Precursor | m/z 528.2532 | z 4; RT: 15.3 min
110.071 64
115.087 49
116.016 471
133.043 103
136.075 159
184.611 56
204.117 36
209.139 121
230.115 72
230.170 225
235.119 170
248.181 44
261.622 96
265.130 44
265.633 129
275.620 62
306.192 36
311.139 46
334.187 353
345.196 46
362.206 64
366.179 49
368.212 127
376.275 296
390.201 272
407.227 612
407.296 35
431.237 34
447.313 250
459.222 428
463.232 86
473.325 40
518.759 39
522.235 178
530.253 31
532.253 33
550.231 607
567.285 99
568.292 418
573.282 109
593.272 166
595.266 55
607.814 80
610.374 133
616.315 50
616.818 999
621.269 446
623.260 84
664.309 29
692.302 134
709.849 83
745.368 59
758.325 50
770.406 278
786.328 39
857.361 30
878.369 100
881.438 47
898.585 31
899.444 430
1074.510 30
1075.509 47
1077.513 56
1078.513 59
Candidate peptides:
1. [TMT6plex]-C[Carbamidomethyl]C[Carbamidomethyl]AAADPHEC[Carbamidomethyl]YAK[TMT6plex]V, probable
Formula: C83[13C]8H142N22[15N]2O27S3; Calculated monoisotopic mass: 2108.9847 Da; Precursor mass error: -0.5 ppm; Explained intensity: 43%; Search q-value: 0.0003; Protein: Albumin (ALB, P02768); Location: 384-397; Species: Homo sapiens
Fragment ions:
110.071	immonium H
133.043	immonium C(cam)
136.075	immonium Y
230.170	whole tag
362.206	a1+
390.201	b1+
522.235	a2+
550.231	b2+
568.292	y7++
593.272	a3+
607.814	y8-H2O++
616.818	y8++
621.269	b3+
664.309	a4+
692.302	b4+
709.849	y10++
745.368	y11++
878.369	b6+

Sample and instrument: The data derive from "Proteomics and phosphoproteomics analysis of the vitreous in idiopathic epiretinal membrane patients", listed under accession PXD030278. Sample origin: Homo sapiens. Recorded for this sample: material: vitreous humor. Protease: trypsin. Mass spectrometer Orbitrap Exploris 480, fragmentation HCD.